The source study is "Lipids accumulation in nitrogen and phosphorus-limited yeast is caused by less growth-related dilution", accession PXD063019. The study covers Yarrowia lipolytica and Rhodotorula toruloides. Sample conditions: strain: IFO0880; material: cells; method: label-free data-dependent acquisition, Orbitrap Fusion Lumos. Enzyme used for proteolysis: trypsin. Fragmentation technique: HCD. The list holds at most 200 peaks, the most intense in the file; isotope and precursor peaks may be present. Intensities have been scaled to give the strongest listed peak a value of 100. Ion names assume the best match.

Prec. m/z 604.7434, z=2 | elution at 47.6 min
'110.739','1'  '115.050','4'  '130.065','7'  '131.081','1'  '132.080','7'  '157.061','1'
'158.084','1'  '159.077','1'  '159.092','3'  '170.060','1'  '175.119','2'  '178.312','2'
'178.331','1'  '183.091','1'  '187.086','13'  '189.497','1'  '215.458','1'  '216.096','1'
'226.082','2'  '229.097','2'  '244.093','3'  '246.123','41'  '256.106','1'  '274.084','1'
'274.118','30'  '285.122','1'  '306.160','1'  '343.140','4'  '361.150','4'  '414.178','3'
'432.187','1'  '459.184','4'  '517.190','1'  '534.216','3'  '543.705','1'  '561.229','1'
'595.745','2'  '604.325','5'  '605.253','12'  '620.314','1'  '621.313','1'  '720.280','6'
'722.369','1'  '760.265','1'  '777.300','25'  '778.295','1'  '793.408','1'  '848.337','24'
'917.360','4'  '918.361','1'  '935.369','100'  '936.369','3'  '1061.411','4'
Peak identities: y1 = 175.119, y2 = 306.160, y3 = 534.216, y5 = 720.280, y6 = 777.300, y7 = 848.337, y8 = 935.369, y9(2+) = 561.229, b2 = 274.118, b3 = 361.150, b4 = 432.187, y3-NH3 = 517.190, y8-H2O = 917.360, y8-H2O(2+) = 459.184, b2-H2O = 256.106, b3-H2O = 343.140, b4-H2O = 414.178, a2 = 246.123, int SA-CO = 131.081, int SA = 159.077, int SAG = 216.096, int AGD = 244.093, immonium W = 159.092, y8-H2O iso1 = 918.361, y8 iso1 = 936.369
Candidates:
#1 SWSAGDAC[+125.0477]MR | high, 99%
Chemical formula: C49H73N15O17S2
Precursor error: -2.3 ppm
Matched intensity: 78%
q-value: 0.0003
Observed mass: 1207.472 Da